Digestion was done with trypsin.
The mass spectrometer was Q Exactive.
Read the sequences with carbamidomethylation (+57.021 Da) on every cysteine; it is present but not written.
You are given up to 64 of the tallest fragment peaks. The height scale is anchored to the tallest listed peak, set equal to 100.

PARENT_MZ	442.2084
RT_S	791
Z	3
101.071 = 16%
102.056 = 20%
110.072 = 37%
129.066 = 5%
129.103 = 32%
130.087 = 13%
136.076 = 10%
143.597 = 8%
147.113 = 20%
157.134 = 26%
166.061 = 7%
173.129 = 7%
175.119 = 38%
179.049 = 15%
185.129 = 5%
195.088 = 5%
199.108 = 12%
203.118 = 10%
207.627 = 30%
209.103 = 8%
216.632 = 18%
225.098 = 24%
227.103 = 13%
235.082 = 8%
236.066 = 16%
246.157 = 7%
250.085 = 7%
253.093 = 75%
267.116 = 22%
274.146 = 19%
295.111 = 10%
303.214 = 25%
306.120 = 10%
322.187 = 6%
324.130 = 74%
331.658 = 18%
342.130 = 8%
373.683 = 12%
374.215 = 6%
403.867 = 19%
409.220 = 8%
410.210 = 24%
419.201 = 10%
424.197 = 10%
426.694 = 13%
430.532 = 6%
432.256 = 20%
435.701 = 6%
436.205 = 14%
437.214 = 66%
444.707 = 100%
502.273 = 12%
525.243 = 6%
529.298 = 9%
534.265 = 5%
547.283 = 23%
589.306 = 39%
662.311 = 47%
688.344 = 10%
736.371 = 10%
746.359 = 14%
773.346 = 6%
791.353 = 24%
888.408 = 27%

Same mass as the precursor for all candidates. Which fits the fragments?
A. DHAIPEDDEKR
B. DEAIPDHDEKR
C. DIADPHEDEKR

The answer is A. A count of matched b and y ions gives 15 for A, 6 for B and 6 for C.

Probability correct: 99%
Annotation: 175.119: y1; 303.214: y2; 432.256: y3; 216.632: y3^2; 547.283: y4; 274.146: y4^2; 662.311: y5; 331.658: y5^2; 791.353: y6; 888.408: y7; 444.707: y7^2; 403.867: y10^3; 253.093: b2; 324.130: b3; 437.214: b4; 534.265: b5; 143.597: y2-NH3^2; 207.627: y3-H2O^2; 773.346: y6-H2O; 435.701: y7-H2O^2; 235.082: b2-H2O; 306.120: b3-H2O; 419.201: b4-H2O; 225.098: a2; 409.220: a4; 436.205: precursor-H2O^3; 157.134: int. AI-CO; 185.129: int. AI; 199.108: int. PE-CO; 209.103: int. HA; 227.103: int. PE; 322.187: int. HAI; 342.130: int. PED; 102.056: imm E; 110.072: imm H